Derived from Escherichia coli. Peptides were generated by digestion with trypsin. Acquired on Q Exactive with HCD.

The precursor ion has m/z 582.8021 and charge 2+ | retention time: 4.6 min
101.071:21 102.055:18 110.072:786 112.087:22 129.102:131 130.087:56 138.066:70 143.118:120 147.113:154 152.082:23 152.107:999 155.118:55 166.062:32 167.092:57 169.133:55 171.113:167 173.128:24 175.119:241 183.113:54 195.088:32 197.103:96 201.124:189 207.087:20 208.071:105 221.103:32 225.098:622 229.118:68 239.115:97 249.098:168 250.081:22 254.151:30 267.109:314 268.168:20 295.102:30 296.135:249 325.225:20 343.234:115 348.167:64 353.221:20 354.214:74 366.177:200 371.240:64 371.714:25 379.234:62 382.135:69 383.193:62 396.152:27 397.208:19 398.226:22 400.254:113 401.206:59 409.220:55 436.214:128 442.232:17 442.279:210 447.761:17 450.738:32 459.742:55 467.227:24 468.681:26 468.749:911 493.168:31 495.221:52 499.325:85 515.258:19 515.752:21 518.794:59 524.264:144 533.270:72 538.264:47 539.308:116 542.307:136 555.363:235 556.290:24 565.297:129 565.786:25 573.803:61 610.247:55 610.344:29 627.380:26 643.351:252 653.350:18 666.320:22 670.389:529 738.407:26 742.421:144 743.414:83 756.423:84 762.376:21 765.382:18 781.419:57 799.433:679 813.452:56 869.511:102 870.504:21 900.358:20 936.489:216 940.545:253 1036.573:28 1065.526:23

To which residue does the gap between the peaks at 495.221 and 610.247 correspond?
The gap equals 115.026 and corresponds to aspartate (D), which has a residue mass of 115.027.

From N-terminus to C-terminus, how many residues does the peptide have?
It contains 9 residues.

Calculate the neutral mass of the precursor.
Neutral mass: 1163.590 Da; formula: (m/z − 1.00728) × 2.

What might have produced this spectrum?
#1 VEHEDIAK(cr)R, firm

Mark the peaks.
175.119  y1
371.240  y2
442.279  y3
555.363  y4
670.389  y5
799.433  y6
936.489  y7
468.749  y7++
1065.526  y8
533.270  y8++
229.118  b2
366.177  b3
495.221  b4
610.247  b5
354.214  y2-NH3
781.419  y6-H2O
459.742  y7-H2O++
524.264  y8-H2O++
348.167  b3-H2O
201.124  a2
467.227  a4
573.803  precursor-H2O++
239.115  EH-CO internal
249.098  EH-H2O internal
267.109  EH internal
268.168  AK(cr) internal
382.135  HED internal
396.152  EHE internal
102.055  immonium E
110.072  immonium H
112.087  immonium R-NH3

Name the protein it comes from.
Aminopeptidase N (pepN, P04825), residues 670 to 678.

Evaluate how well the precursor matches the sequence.
Calc. m/z 582.8040, error -3.3 ppm.